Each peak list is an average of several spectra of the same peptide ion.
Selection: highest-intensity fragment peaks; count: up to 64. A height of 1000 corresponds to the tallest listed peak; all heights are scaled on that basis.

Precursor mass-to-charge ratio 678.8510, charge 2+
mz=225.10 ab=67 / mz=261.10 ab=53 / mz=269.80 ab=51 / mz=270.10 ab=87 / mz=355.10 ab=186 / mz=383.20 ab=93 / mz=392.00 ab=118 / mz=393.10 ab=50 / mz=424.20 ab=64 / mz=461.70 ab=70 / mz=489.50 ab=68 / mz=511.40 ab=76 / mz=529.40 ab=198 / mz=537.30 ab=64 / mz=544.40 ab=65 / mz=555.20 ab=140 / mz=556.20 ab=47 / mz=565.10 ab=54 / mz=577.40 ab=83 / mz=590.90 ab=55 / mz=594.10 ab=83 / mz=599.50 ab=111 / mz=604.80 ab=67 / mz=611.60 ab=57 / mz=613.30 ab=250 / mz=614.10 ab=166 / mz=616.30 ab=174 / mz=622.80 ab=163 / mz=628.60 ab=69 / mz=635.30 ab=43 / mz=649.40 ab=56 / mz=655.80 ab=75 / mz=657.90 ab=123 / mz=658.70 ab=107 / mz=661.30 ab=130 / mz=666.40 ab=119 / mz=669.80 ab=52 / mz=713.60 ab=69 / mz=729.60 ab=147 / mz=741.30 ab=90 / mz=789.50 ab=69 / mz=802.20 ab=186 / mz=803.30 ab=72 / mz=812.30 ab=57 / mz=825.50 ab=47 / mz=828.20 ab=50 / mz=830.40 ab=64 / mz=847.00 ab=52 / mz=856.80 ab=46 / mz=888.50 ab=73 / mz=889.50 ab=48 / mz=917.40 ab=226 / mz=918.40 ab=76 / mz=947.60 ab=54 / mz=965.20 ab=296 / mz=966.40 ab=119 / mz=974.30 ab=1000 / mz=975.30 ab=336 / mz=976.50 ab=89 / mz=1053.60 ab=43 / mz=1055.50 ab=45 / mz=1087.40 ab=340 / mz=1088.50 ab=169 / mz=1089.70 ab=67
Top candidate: LGVLGDWSHPYL [0.99]
Mods: none | Elemental formula: C65H93N15O17 | Monoisotopic mass: 1355.6874 Da | Explained intensity: 58% | Bonds covered: 7 of 11 | From protein: Isoleucine--tRNA ligase (ileS, P00956) | Species: Escherichia coli
Matched peaks: y8 = 974.30 | y9 = 1087.40 | y8 M+1 = 975.30 | b9 = 965.20 | b11²⁺ or y11-H2O²⁺ = 613.30 | y7 = 917.40 | y4 = 529.40 | a4 = 355.10 | y6 = 802.20 | y5 = 616.30 | y9 M+1 = 1088.50 | b6 = 555.20 | y3 = 392.00 | b4 = 383.20 | b7 = 741.30 | b3 = 270.10 | y7 M+1 = 918.40 | y6 M+1 = 803.30 | y9²⁺ = 544.40 | b6-H2O = 537.30 | prec-H2O²⁺ = 669.80 | b8 = 828.20 | b6 M+1 = 556.20

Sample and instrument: Organism(s): Escherichia coli. The technique used to fragment the peptides was CID. Fragment m/z values are accurate only to about 0.5.